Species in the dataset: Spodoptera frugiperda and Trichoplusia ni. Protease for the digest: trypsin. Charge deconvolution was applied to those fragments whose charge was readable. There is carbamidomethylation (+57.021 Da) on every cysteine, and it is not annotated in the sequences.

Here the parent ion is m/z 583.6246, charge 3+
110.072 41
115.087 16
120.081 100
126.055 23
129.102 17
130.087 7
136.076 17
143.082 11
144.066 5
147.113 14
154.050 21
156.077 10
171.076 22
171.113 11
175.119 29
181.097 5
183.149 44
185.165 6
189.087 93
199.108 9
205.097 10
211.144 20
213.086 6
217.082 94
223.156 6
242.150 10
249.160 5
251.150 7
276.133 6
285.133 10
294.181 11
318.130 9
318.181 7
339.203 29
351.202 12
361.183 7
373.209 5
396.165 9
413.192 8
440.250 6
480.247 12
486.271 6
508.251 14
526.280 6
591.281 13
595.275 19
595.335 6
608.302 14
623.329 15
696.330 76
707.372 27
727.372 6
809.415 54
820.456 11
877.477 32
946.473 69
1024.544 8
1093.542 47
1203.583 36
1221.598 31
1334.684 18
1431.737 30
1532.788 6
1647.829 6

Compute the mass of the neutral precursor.
By the relation M = (m/z − 1.00728) × 3, M is 1747.852 Da.

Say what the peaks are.
110.072: immonium H
120.081: immonium F
171.113: internal TP-CO
175.119: y1
181.097: y3^2
183.149: internal PI-CO
189.087: a2
199.108: internal TP
205.097: internal FG
211.144: internal PI
217.082: b2
223.156: internal HI-CO
242.150: internal IQ
251.150: internal HI
276.133: internal QF
285.133: internal FH
318.130: b3
339.203: internal PIQ
361.183: y3
413.192: internal QFH
440.250: internal TPIQ
486.271: internal PIQF
508.251: y4
526.280: internal IQFH
623.329: internal PIQFH
696.330: y6
707.372: y12-H2O^2
809.415: y7
946.473: y8
1093.542: y9
1203.583: y10-H2O
1221.598: y10
1334.684: y11
1431.737: y12
1532.788: y13

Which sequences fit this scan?
* SETPIQFHITSFGER [0.99]

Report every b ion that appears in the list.
b2 and b3.

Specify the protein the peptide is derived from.
tRNA (guanine(9)-N(1))-methyltransferase (SFRICE_000558, A0A2H1WH45, Spodoptera frugiperda), residues 146 to 160; it is shared, with other genes numbering 1.

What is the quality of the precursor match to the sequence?
Since the calculated m/z is 583.6249, the error works out to -0.6 ppm.